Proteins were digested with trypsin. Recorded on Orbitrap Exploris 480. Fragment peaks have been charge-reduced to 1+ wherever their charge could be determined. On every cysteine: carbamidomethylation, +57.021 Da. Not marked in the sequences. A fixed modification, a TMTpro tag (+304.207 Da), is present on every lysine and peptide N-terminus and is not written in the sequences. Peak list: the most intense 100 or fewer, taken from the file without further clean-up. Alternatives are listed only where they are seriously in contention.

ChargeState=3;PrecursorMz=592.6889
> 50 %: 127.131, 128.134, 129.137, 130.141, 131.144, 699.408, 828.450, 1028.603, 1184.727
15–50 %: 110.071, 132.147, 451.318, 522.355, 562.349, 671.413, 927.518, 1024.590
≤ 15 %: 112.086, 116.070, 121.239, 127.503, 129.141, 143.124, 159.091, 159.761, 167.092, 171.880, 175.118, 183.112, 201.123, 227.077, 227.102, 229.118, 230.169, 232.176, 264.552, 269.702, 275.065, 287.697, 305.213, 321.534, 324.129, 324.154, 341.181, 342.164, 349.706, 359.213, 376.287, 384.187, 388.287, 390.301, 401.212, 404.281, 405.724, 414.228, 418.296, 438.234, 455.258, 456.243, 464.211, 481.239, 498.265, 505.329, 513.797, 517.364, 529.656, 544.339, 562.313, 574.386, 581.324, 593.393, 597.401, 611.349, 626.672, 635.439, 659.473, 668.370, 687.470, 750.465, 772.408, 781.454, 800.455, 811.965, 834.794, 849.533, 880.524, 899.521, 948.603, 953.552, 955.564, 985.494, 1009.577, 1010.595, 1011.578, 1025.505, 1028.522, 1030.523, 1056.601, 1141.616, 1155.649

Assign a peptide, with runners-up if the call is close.
LSGHEVVDLAK
Certainty: high

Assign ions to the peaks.
110.071 imm. H
127.131 reporter
128.134 reporter
129.137 reporter
129.141 reporter
130.141 reporter
131.144 reporter
132.147 reporter
201.123 internal-EV-CO
229.118 internal-EV
305.213 whole tag
324.129 internal-GHE
390.301 a1
405.724 b5-H2O++
418.296 b1
451.318 y1
455.258 b6-H2O++
505.329 b2
513.797 b7++
522.355 y2
544.339 b3-H2O
562.349 b3
635.439 y3
671.413 a4
699.408 b4
750.465 y4
800.455 a5
828.450 b5
849.533 y5
899.521 a6
927.518 b6
948.603 y6
1141.616 b8

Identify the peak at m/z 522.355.
Identity of m/z 522.355: y2 - the last 2 residues (AK), charge 1+.